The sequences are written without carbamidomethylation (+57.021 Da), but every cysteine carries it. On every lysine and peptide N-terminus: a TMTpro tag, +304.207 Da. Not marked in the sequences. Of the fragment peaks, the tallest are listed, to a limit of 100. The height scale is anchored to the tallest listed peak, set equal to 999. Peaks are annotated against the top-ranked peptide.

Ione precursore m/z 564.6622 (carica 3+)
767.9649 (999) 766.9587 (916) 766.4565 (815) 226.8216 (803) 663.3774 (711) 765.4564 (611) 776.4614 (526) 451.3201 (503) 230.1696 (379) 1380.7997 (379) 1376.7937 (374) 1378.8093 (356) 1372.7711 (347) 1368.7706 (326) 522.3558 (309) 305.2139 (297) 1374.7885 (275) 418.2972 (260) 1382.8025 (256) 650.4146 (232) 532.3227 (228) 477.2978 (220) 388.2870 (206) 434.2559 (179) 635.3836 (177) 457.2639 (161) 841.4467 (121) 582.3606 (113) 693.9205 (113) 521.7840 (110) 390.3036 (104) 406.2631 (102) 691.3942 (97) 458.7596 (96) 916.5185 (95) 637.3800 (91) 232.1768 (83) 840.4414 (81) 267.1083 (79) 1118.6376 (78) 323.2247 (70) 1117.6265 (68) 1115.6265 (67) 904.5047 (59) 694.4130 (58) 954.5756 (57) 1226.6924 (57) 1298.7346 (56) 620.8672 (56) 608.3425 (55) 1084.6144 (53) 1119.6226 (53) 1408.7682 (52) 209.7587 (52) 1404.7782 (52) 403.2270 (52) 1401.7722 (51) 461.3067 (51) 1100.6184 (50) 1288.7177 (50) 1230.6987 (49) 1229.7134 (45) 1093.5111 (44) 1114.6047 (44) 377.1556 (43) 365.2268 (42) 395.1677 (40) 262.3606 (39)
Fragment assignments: 451.3201 = y1, 522.3558 = y2, 650.4146 = y3, 916.5185 = y5, 458.7596 = y5(2+), 608.3425 = y7(2+), 406.2631 = b1, 477.2978 = b2, 663.3774 = b3, 776.4614 = b4, 457.2639 = b5(2+), 521.7840 = b6(2+), 635.3836 = a3, 377.1556 = int(HEQ-H2O), 395.1677 = int(HEQ), 305.2139 = whole tag
Proposed peptides: {"TAWIHEQAK": "99%"}
Modifications: only the fixed ones
Molecular formula: C65[13C]14H124N16[15N]4O20
Bonds covered: 8 of 8
Order not fixed by the main ion series: none

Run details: Proteolysis was carried out with trypsin. The spectra were recorded on Orbitrap Fusion Lumos.